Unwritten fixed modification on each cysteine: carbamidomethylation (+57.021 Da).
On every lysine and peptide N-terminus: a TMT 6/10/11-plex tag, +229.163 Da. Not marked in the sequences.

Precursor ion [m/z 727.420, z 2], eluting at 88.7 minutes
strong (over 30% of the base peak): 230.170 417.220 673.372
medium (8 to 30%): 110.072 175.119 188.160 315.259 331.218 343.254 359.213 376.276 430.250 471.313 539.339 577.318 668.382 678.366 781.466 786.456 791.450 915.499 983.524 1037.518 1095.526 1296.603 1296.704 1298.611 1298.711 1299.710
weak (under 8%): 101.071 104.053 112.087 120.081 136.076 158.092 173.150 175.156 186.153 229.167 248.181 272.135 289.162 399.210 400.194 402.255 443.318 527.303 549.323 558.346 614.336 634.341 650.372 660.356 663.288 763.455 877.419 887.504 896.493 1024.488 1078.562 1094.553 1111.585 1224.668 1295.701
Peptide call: LQSDLEYK
Certainty: 0.99
Share of listed intensity explained: 47% | Backbone bonds with an ion: 7 of 7 | Taxon: Mus musculus | Order not shown by the fragments: none
Interpreted peaks:
376.28 y1
539.34 y2
668.38 y3
781.47 y4
896.49 y5
983.52 y6
1111.59 y7
343.25 b1
471.31 b2
558.35 b3
673.37 b4
786.46 b5
915.50 b6
1078.56 b7
650.37 y3-H2O
763.46 y4-H2O
1094.55 y7-NH3
315.26 a1
443.32 a2
887.50 a6
101.07 Imm-Q
136.08 Imm-Y
230.17 whole tag

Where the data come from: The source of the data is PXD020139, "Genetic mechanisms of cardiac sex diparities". Sampled organism(s): Mus musculus. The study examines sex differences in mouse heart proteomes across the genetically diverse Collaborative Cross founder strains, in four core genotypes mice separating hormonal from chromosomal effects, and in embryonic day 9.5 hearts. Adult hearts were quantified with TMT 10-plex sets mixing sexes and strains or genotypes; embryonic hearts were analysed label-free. The sample: material: heart; mixed conditions: sexes and strains or genotypes in one TMT set; fraction: 3. The proteins underwent trypsin digestion. Fragmentation was carried out by HCD, with Q Exactive HF as the instrument.